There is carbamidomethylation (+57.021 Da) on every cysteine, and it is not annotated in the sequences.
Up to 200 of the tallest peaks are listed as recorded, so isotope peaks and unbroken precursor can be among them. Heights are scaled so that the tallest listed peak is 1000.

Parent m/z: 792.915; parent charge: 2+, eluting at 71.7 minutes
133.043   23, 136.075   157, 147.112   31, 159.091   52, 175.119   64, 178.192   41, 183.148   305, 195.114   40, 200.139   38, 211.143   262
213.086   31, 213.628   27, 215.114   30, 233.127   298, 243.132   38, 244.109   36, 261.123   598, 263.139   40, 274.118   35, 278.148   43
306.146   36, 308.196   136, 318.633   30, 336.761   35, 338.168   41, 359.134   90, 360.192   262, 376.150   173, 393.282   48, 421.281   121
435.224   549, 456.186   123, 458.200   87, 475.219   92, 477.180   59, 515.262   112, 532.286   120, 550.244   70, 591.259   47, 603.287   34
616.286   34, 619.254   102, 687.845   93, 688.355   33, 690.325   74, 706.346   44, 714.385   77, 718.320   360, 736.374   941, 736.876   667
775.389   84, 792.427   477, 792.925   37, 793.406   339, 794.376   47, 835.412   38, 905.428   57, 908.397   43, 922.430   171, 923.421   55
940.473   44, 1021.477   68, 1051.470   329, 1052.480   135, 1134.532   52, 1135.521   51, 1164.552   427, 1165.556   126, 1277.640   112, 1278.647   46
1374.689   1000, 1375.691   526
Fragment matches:
* 175.119 = y1 +R
* 532.286 = y4 +PPY
* 706.346 = y6 +SS
* 922.430 = y8 +ES
* 1051.470 = y9 +E
* 1164.552 = y10 +I
* 1277.640 = y11 +I
* 1374.689 = y12 +P
* 687.845 = y12^2
* 736.374 = y13^2 +P
* 211.143 = b2 +IP
* 308.196 = b3 +P
* 421.281 = b4 +I
* 515.262 = y4-NH3
* 183.148 = a2
* 195.114 = int(PP)
* 233.127 = int(PY-CO)
* 243.132 = int(IE)
* 261.123 = int(PY)
* 136.075 = Y immonium
* 736.876 = y13^2 M+1
* 1052.480 = y9 M+1
* 1165.556 = y10 M+1
* 1278.647 = y11 M+1
* 1375.691 = y12 M+1
Rank 1: IPPIIEESSSPPYR
Probability correct: 0.99
Chemical formula: C72H113N17O23; Monoisotopic mass: 1583.8195 Da; Share of listed intensity explained: 62%; Bonds covered: 9 of 13; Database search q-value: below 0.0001; Source protein: Connector enhancer of kinase suppressor of ras 3 (CNKSR3, Q6P9H4); Residues: 470-483; Taxon: Homo sapiens

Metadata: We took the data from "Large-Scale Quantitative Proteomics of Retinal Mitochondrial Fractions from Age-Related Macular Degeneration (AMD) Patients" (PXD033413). The sample was sourced from Homo sapiens. Experimental condition: material: retinal pigment epithelium, organelle-enriched fraction; clinical group: no AMD (Minnesota Grading System stage 1). Proteins were subjected to digestion with trypsin. The instrument was Orbitrap Fusion Lumos.